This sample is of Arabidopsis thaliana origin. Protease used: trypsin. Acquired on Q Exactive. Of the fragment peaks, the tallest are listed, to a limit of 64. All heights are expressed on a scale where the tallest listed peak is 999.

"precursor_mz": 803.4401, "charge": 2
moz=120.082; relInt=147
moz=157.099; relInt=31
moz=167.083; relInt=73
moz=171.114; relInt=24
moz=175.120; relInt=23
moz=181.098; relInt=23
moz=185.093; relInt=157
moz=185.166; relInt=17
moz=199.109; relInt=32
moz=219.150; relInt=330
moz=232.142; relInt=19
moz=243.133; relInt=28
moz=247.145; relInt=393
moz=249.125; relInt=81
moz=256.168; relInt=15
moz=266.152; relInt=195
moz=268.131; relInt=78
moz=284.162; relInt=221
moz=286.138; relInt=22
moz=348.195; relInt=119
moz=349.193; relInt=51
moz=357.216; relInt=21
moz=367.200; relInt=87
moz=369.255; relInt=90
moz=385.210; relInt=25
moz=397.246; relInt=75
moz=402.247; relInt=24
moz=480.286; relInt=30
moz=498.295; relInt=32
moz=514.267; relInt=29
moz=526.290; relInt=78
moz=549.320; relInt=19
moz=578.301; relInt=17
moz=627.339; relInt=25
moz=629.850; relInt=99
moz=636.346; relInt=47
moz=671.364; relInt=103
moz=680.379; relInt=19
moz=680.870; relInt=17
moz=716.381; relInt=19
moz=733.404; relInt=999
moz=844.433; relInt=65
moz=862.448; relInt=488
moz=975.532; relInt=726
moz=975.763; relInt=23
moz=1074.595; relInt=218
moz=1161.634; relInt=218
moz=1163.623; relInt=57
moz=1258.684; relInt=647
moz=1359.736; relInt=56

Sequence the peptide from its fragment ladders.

With m/z 803.4401 and charge 2+, the precursor has a neutral mass of 1604.866 Da.

y ions read from the C-terminal end; the starting point is water plus a proton (19.018):
y1 175.120: +156.102 = R
y2 232.142: +57.022 = G
y4 402.247: +170.105 = perhaps A + V, or G + L/I (order unknown)
y5 549.320: +147.073 = F
y6 636.346: +87.026 = S
y7 733.404: +97.058 = P
y8 862.448: +129.044 = E
y9 975.532: +113.084 = L/I
y10 1074.595: +99.063 = V
y11 1161.634: +87.039 = S
y12 1258.684: +97.050 = P
y13 1359.736: +101.052 = T
From the final y ion to the whole peptide (MH+): 246.14 = perhaps F + V (order unknown)

b series, reading in from the N-terminus, initial value a proton (1.007):
b2 247.145: +246.138 = perhaps F + V (order unknown)
b3 348.195: +101.050 = T

Together the steps give {246.138}TPSVLEPSF{170.105}GR, with each open stretch written as its mass. L stands for leucine or isoleucine, which have the same mass.

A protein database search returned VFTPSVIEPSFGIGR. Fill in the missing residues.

The gap of 246.138 is VF, calculated 246.137.
The gap of 170.105 is GI, calculated 170.106.
Whole peptide: calculated 1604.856 Da, measured 1604.866.

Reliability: 99%
Fragment assignments:
120.082 immonium F
157.099 int PS-CO
167.083 int PS-H2O
171.114 int GI
175.120 y1
181.098 int TP-H2O
185.093 int PS
199.109 int TP
219.150 a2
232.142 y2
247.145 b2
249.125 int FT
266.152 int PSV-H2O
284.162 int PSV
348.195 b3
367.200 y7++
385.210 int TPSV
397.246 int PSVI
402.247 y4
514.267 b5-H2O
526.290 int PSVIE
549.320 y5
629.850 y12++
636.346 y6
671.364 y13-H2O++
680.379 y13++
716.381 y7-NH3
733.404 y7
844.433 y8-H2O
862.448 y8
975.532 y9
1074.595 y10
1161.634 y11
1258.684 y12
1359.736 y13